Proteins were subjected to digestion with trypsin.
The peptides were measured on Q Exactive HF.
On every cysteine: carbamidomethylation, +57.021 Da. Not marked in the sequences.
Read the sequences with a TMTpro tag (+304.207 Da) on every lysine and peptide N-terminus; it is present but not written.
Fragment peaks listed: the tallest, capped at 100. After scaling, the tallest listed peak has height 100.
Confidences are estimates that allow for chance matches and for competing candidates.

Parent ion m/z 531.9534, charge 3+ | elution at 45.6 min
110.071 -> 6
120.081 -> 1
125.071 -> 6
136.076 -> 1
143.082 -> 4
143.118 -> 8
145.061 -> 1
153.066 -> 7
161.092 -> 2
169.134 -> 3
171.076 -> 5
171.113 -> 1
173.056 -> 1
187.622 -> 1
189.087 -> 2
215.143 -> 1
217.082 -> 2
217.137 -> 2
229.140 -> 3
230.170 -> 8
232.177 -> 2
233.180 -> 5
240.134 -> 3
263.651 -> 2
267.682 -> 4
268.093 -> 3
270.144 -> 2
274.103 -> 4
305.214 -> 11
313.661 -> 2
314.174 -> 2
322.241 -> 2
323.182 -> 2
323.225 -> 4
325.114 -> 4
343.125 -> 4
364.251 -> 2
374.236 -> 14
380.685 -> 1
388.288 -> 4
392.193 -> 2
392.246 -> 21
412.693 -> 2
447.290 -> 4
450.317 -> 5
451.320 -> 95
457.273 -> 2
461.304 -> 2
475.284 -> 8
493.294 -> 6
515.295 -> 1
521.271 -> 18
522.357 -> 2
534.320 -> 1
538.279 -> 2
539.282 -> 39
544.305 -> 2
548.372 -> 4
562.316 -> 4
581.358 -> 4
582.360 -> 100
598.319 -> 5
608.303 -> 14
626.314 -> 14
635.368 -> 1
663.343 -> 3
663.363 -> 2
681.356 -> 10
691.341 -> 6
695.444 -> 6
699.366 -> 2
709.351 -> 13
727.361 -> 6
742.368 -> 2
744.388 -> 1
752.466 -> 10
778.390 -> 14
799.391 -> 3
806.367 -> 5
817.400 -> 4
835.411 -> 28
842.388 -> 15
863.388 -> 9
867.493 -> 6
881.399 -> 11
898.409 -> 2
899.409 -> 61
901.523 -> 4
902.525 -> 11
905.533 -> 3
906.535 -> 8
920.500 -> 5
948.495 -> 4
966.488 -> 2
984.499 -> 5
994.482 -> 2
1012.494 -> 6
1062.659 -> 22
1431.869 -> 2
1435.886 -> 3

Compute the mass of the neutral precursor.
The neutral mass is 1592.838 Da, from (m/z − 1.00728) × 3.

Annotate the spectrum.
y1 = 451.320, y2 = 582.360, y3 = 695.444, y4 = 752.466, y5 = 867.493, b1 = 392.246, b2 = 539.282, b3 = 626.314, b4 = 727.361, b5 = 842.388, b6 = 899.409, b7 = 1012.494, b2-CH4SO = 475.284, b2-H2O = 521.271, b3-CH4SO = 562.316, b3-H2O = 608.303, b4-CH4SO = 663.363, b4-H2O = 709.351, b5-CH4SO = 778.390, b6-CH4SO = 835.411, b6-H2O = 881.399, b7-CH4SO = 948.495, b7-H2O = 994.482, a1 = 364.251, a3 = 598.319, a4 = 699.366, a7 = 984.499, int GL-CO = 143.118, int DG-CO = 145.061, int ST-CO = 161.092, int ST-H2O = 171.076, int GL = 171.113, int DG = 173.056, int ST = 189.087, int TD = 217.082, int TDG = 274.103, intact tag = 305.214

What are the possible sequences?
{"SM[Oxidation]STDGLMK": "near certain"}

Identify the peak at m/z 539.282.
The ion observed at m/z 539.282 is b2. It represents the first 2 residues (SM), charge 1+.

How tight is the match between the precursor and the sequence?
m/z (calc) = 531.9539; error = -1.0 ppm.

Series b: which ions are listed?
b1, b2, b3, b4, b5, b6 and b7.

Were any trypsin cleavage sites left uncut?
No missed cleavages.